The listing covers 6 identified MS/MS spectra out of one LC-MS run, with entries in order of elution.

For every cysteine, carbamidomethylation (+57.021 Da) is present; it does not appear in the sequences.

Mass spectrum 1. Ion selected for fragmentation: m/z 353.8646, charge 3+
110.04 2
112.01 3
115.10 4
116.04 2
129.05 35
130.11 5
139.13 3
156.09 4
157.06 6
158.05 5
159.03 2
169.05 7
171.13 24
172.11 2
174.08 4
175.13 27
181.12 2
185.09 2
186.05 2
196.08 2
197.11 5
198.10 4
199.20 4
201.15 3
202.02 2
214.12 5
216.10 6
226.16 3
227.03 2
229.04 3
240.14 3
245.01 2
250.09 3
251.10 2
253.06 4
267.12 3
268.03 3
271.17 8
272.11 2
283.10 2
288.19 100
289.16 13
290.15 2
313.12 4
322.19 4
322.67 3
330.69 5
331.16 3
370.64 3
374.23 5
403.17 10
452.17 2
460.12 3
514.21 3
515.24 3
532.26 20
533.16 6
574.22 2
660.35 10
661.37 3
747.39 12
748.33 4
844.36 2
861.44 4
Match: VVNSKEDIR - 99%
Mods: none | Monoisotopic mass: 1058.5720 Da | Backbone bonds with an ion: 7 of 8 | Precursor neutral mass: 1058.572 Da | Stretches of unproven order: none
Assigned peaks:
- 171.13: a2
- 175.13: y1
- 181.12: b2-H2O
- 199.20: b2
- 271.17: y2-NH3
- 288.19: y2
- 313.12: b3
- 330.69: y5++
- 374.23: y6++
- 403.17: y3
- 532.26: y4
- 533.16: y4 13C
- 660.35: y5
- 661.37: y5 13C
- 747.39: y6
- 748.33: y6 13C
- 861.44: y7

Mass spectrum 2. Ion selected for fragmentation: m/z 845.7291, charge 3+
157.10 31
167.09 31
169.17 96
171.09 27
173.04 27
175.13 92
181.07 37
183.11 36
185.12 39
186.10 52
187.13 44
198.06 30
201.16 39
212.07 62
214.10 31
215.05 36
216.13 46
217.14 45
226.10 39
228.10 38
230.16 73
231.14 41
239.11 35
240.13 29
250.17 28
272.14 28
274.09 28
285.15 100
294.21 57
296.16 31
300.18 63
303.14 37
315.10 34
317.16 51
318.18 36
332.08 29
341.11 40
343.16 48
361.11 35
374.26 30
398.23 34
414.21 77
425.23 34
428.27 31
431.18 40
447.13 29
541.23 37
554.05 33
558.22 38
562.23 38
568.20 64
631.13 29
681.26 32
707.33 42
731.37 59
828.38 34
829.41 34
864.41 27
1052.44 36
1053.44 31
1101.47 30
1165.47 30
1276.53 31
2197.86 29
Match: AASMITESQCYQLEQNLHQQR - 99%
Mods: only the fixed ones | Monoisotopic mass: 2534.1642 Da | Backbone bonds with an ion: 10 of 20 | Precursor neutral mass: 2534.165 Da | Stretches of unproven order: A1-S3, I5-Q12, E14-Q15
Assigned peaks:
- 157.10: y1-H2O
- 175.13: y1
- 212.07: b3-H2O
- 216.13: y3++
- 230.16: b3
- 303.14: y2
- 343.16: b4-H2O
- 361.11: b4
- 398.23: y6++
- 431.18: y3
- 568.20: y4
- 681.26: y5
- 864.41: y13-NH3++ or y13-H2O++
- 1052.44: y8
- 1165.47: y9

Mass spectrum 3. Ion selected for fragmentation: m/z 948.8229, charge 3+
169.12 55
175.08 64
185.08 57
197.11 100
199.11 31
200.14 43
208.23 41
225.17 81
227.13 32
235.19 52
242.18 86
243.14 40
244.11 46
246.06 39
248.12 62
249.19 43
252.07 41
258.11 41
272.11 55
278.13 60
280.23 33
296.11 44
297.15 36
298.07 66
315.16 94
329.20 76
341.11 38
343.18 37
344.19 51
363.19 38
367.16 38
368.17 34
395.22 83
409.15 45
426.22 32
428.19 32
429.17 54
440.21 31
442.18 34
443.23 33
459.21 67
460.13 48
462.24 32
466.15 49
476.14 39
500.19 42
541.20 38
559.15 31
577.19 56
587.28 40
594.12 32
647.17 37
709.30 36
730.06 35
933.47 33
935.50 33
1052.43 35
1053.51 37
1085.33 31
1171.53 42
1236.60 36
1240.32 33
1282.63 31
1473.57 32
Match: LQADAAHSALKQSDDLKPVFDQAFTK - 90%
Mods: none | Monoisotopic mass: 2843.4454 Da | Backbone bonds with an ion: 8 of 25 | Precursor neutral mass: 2843.447 Da | Stretches of unproven order: L1-Q2, A3-D4, A5-K17, P18-F20, T25-K26
Assigned peaks:
- 242.18: b2
- 248.12: y2
- 395.22: y3
- 428.19: b4
- 466.15: y4
- 594.12: y5
- 709.30: y6
- 1052.43: y9

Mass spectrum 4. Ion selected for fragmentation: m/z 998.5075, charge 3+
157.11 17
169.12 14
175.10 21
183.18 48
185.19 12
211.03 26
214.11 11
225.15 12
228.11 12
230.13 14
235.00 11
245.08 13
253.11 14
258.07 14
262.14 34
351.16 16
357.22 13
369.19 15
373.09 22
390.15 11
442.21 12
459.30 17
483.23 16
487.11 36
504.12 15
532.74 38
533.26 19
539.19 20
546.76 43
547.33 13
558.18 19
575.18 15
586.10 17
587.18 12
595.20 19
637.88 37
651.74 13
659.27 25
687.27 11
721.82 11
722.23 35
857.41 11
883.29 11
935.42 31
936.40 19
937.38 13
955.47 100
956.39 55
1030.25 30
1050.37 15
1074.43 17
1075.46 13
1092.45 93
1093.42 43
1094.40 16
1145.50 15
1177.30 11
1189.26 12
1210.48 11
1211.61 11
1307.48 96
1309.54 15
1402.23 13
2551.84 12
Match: VGVEAVREDHPLASLLPCDNVFAIESR - 99%
Mods: only the fixed ones | Monoisotopic mass: 2992.5077 Da | Backbone bonds with an ion: 14 of 26 | Precursor neutral mass: 2992.501 Da | Stretches of unproven order: V1-G2, V3-D9, A13-L16, N20-V21, I24-E25
Assigned peaks:
- 157.11: b2
- 175.10: y1
- 228.11: a3
- 245.08: y2-NH3
- 253.11: y4++
- 262.14: y2
- 357.22: a4
- 373.09: y3-H2O
- 487.11: y4-NH3
- 504.12: y4
- 546.76: b10++
- 558.18: y5-NH3
- 575.18: y5
- 595.20: b11++
- 651.74: b12++
- 687.27: b13++ or b19+++
- 721.82: b14-H2O++
- 722.23: y6
- 935.42: y8
- 936.40: y8 13C
- 955.47: b9
- 956.39: b9 13C
- 1030.25: b19++
- 1050.37: y9
- 1074.43: b10-H2O
- 1092.45: b10
- 1093.42: b10 13C
- 1210.48: y10
- 1307.48: y11

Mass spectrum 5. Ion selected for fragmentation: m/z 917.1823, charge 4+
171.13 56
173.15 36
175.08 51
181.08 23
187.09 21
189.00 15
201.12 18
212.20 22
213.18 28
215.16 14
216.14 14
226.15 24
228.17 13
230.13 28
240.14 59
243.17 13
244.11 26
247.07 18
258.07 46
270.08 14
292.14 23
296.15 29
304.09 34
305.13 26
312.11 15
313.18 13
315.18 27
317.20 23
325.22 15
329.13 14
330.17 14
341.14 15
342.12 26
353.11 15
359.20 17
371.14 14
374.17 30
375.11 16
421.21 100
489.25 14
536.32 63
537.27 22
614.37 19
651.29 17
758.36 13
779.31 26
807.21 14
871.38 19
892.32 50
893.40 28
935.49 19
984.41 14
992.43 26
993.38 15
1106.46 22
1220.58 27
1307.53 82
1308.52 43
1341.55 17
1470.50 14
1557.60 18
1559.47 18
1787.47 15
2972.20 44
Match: IGSLGMDVYENERDLFFEDKSNDVIQDDVFR - 90%
Mods: none | Monoisotopic mass: 3664.6992 Da | Backbone bonds with an ion: 12 of 30 | Precursor neutral mass: 3664.700 Da | Stretches of unproven order: I1-G2, G5-K20, D23-V24, V29-F30
Assigned peaks:
- 171.13: b2
- 175.08: y1
- 230.13: a3
- 240.14: b3-H2O
- 258.07: b3
- 304.09: y2-H2O
- 353.11: b4-H2O
- 371.14: b4
- 421.21: y3
- 536.32: y4
- 537.27: y4 13C
- 651.29: y5
- 779.31: y6
- 892.32: y7
- 893.40: y7 13C
- 992.43: y24-H2O+++ or y24-NH3+++
- 1106.46: y9
- 1220.58: y10
- 1307.53: y11

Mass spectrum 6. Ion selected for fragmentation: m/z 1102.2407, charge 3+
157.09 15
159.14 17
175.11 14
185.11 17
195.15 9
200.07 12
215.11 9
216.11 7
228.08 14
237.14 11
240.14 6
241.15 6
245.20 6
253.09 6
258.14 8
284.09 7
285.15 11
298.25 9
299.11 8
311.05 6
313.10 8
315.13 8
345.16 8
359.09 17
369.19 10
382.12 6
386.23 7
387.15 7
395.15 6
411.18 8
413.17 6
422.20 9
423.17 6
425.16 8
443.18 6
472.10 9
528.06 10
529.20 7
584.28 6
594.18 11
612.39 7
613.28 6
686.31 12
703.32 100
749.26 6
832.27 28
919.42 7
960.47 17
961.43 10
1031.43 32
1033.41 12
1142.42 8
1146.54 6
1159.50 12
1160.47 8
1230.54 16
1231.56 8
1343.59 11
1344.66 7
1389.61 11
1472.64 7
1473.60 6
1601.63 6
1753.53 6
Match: ALLTNVHGLNLENWQEELAQAKEPFNLGR - 99%
Mods: none | Monoisotopic mass: 3303.7000 Da | Backbone bonds with an ion: 20 of 28 | Precursor neutral mass: 3303.700 Da | Stretches of unproven order: A1-L2, N5-V6, G8-L9, E12-N13, W14-Q15, P24-N26, L27-G28
Assigned peaks:
- 157.09: a2 or y1-H2O
- 159.14: Imm-W
- 175.11: y1
- 185.11: b2
- 200.07: b4++
- 298.25: b3
- 345.16: y3
- 382.12: b4-NH3
- 584.28: a6
- 594.18: b6-H2O
- 612.39: b6
- 686.31: y6-NH3 or b13-H2O++
- 703.32: y6
- 749.26: b7
- 832.27: y7
- 919.42: b9
- 960.47: y8
- 961.43: y8 13C
- 1031.43: y9
- 1033.41: b10
- 1142.42: y10-NH3
- 1146.54: b11
- 1159.50: y10
- 1160.47: y10 13C
- 1230.54: y11
- 1231.56: y11 13C
- 1343.59: y12
- 1344.66: y12 13C
- 1389.61: b13
- 1472.64: y13
- 1473.60: y13 13C
- 1601.63: y14

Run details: Sampled organism(s): Escherichia coli. The sample: material: cells. enzyme=trypsin. The peptides were measured on Orbitrap Fusion Lumos. MS2 resolution: low (0.5 m/z tolerance).